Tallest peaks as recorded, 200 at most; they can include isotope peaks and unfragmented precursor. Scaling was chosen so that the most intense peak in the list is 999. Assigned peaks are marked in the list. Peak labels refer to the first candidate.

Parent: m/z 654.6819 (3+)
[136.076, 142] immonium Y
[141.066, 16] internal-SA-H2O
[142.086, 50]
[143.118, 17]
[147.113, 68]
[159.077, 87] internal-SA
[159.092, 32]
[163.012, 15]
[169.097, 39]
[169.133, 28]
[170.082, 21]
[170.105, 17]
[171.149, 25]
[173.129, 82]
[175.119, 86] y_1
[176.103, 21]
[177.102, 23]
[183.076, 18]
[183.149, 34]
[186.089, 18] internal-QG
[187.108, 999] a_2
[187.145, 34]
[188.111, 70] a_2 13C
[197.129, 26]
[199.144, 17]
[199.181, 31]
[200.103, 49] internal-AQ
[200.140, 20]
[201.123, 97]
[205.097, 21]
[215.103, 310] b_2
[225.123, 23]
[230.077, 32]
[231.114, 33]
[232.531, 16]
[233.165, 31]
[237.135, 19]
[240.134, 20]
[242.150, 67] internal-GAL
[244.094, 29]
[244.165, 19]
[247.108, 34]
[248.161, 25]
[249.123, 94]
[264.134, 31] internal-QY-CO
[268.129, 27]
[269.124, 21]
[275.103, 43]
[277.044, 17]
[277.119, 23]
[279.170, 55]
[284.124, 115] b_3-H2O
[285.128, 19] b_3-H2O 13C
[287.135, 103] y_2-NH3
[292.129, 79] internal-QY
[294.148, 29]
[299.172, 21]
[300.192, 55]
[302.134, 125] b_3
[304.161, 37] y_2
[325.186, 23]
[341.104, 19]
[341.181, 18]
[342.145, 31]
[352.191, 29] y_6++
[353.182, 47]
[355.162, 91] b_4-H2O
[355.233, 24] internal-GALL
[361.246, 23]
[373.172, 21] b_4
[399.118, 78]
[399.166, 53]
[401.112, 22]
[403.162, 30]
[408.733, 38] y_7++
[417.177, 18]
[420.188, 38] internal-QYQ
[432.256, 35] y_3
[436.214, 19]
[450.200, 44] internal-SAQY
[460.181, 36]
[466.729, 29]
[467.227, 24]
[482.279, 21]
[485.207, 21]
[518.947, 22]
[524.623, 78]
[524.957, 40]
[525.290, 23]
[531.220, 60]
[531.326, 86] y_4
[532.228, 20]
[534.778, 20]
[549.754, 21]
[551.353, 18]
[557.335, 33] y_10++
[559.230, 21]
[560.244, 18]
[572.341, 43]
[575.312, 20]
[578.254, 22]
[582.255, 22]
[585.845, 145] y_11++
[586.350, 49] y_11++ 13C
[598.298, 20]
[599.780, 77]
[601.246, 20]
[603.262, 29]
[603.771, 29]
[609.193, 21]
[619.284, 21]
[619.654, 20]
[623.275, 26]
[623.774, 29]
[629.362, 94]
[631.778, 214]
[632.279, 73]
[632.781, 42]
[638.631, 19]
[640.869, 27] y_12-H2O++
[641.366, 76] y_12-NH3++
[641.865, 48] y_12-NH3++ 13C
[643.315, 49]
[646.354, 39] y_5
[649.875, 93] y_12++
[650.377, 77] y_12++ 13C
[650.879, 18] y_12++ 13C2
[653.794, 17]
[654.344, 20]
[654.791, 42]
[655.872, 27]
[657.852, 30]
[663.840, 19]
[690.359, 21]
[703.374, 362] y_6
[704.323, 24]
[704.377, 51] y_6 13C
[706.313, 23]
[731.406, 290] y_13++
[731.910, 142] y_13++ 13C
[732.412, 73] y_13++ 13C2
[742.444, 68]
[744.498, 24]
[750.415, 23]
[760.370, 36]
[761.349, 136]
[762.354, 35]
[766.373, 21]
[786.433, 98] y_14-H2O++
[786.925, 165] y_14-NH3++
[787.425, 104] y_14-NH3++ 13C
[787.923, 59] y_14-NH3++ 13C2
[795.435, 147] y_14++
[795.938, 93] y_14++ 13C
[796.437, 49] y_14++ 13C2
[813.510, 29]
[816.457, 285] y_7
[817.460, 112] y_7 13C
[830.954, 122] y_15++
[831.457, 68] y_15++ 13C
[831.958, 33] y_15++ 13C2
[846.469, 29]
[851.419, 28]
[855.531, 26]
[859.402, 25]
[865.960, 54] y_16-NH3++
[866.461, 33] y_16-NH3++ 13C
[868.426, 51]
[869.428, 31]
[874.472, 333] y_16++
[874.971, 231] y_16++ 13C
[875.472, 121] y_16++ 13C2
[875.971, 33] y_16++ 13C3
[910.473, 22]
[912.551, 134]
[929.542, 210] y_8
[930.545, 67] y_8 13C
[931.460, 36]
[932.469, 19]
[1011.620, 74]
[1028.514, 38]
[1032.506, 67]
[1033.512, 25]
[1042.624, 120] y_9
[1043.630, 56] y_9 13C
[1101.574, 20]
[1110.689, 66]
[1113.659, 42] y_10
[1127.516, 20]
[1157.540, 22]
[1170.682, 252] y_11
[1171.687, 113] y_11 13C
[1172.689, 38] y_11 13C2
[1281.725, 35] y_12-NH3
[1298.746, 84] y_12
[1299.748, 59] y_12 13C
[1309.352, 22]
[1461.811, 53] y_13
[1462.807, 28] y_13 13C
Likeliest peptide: DVSAQYQGALLLGDVKER
Reliability: secure, 99%
Modified residues: none
Formula: C85H140N24O29
Monoisotopic mass: 1961.0218 Da
Mass error: +1.1 ppm
Source protein: Coatomer subunit alpha (alphaCOP, O77285)

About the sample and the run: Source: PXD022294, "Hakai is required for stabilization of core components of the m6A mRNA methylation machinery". Material from Drosophila melanogaster was analysed. Conditions of this sample: strain: S2R+; material: cells; genotype: control knockdown (lacZ dsRNA). Enzyme used for proteolysis: trypsin. Acquisition details: instrument Q Exactive Plus, fragmentation HCD.